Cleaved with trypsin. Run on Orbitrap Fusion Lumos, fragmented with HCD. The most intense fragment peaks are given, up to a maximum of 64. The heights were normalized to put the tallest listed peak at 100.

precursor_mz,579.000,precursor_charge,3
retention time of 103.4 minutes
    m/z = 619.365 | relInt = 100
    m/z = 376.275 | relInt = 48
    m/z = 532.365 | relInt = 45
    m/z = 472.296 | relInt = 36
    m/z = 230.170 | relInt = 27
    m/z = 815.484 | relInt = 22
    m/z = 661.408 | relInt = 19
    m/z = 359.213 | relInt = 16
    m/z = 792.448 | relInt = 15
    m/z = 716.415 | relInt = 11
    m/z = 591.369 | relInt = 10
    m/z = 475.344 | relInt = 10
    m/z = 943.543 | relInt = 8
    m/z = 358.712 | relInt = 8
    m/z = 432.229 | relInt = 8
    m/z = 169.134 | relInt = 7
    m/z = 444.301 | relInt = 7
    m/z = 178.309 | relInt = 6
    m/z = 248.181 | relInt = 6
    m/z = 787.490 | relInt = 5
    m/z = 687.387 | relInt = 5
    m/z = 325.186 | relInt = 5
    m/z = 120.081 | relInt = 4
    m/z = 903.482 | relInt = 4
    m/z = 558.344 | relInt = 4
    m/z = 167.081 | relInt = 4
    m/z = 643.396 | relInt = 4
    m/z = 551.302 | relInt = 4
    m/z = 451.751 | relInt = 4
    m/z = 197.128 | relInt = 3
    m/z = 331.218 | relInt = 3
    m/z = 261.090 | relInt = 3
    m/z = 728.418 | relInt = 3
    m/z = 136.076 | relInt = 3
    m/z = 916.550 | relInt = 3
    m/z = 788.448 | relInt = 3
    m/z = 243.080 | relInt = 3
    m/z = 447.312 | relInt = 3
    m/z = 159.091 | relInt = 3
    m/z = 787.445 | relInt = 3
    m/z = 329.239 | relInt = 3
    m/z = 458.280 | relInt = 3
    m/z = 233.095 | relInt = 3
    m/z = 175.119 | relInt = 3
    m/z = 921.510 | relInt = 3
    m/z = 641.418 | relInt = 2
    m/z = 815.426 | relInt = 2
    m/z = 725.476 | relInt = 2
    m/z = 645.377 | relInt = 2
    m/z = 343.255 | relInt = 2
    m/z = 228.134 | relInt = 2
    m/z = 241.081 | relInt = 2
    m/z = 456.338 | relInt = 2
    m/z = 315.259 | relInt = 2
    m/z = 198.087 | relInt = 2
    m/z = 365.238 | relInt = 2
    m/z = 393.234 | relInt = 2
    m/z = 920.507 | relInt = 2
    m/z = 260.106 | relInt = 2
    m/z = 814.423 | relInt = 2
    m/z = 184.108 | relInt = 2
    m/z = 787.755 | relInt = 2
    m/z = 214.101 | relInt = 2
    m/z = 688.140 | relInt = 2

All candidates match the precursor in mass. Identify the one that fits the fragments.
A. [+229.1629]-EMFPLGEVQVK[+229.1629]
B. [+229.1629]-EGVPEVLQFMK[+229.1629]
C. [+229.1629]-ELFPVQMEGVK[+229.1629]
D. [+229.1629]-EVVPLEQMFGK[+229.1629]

Answer: C
Counting the matched b and y ions gives 3 for A, 2 for B, 12 for C and 3 for D.

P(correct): 99%
Peaks accounted for:
- 376.28: y1 +K[+229.1629]
- 475.34: y2 +V
- 532.37: y3 +G
- 661.41: y4 +E
- 792.45: y5 +M
- 920.51: y6 +Q
- 359.21: b1 +[+229.1629]-E
- 472.30: b2 +L
- 619.37: b3 +F
- 716.42: b4 +P
- 815.48: b5 +V
- 943.54: b6 +Q
- 643.40: y4-H2O
- 903.48: y6-NH3
- 451.75: y6-H2O^2+
- 331.22: a1
- 444.30: a2
- 591.37: a3
- 787.49: a5
- 169.13: int(PV-CO)
- 197.13: int(PV)
- 228.13: int(VQ)
- 233.10: int(ME-CO)
- 243.08: int(ME-H2O)
- 260.11: int(QM)
- 261.09: int(ME)
- 325.19: int(PVQ)
- 120.08: imm(F)
- 230.17: cleaved tag